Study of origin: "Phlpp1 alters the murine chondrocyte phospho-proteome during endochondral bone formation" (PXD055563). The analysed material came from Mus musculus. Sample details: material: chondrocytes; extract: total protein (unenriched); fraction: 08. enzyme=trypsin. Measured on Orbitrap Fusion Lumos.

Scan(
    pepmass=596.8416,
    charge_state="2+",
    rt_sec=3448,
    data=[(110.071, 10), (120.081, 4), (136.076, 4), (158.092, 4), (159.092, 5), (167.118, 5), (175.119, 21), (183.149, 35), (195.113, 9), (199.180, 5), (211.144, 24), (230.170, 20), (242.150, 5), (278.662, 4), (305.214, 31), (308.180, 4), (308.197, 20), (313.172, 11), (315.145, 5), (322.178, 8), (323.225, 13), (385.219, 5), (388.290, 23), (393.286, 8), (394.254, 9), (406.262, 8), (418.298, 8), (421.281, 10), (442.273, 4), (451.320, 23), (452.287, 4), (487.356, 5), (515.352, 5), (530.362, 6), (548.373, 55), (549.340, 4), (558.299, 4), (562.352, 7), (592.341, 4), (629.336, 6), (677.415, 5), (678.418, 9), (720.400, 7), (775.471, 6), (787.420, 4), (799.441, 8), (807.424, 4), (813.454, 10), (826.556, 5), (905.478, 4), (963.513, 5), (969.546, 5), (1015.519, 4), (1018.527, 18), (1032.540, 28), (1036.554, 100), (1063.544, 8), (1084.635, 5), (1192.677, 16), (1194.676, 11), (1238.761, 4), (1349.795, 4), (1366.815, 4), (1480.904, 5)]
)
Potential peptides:
  (tmtpro)-TWQANLR	90%
Mods: a TMTpro tag on the N-terminus
Formula: C47[13C]7H86N14[15N]2O14
Calculated monoisotopic mass: 1191.6685 Da
Explained intensity: 15%
Source protein: Eukaryotic translation initiation factor 4E (Eif4e, P63073)
Location: 55-61
Organism: Mus musculus
Order not shown by the fragments: A4-N5
Peak labels:
175.119 y1
787.420 y6
406.262 b1
592.341 b2
720.400 b3
905.478 b5
158.092 y1-NH3
385.219 y3-NH3
1192.677 precursor
159.092 immonium W
305.214 tag ion